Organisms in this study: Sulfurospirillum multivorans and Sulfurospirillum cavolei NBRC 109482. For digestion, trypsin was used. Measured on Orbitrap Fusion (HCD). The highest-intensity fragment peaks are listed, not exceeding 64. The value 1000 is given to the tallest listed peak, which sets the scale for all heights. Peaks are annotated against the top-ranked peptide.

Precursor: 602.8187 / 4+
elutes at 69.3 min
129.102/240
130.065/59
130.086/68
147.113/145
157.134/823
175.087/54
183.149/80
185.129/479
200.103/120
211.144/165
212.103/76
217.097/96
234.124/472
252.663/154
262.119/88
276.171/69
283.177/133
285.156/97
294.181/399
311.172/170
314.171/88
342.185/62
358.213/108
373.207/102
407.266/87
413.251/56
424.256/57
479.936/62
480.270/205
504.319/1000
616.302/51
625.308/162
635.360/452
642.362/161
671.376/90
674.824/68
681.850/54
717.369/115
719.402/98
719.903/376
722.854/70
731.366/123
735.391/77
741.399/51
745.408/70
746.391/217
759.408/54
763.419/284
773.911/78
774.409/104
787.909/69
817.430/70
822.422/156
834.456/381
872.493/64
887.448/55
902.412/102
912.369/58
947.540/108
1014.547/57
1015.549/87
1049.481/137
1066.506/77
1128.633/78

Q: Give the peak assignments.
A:
147.113 y1 +K
294.181 y2 +F
407.266 y3 +L
504.319 y4 +P
252.663 y4++
635.360 y5 +M
763.419 y6 +Q
834.456 y7 +A
947.540 y8 +L
185.129 b2 +AL
314.171 b3 +E
902.412 b8
1049.481 b9 +F
674.824 b12++ +KNG
731.366 b13++ +L
787.909 b14++ +L
887.448 b16++ +AQ
129.102 y1-H2O
130.086 y1-NH3
276.171 y2-H2O
746.391 y6-NH3
817.430 y7-NH3
722.854 b13-NH3++
157.134 a2
183.149 PL-CO internal
200.103 AQ internal
211.144 PL internal
285.156 NGL internal
342.185 MPL internal
358.213 PLF internal
413.251 KNGL internal

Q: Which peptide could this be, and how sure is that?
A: ALESEKDEFKNGLLAQMPLFK
Conf.: 0.99

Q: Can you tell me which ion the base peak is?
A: The signal at m/z 504.319 corresponds to y4, namely the last 4 residues (PLFK), charge 1+.

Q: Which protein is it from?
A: ATP synthase B' chain (atpF', A0AA86AM02, Sulfurospirillum multivorans), residues 110 to 130.

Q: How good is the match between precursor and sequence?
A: That is an error of 0.0 ppm, since the calculated m/z is 602.8187.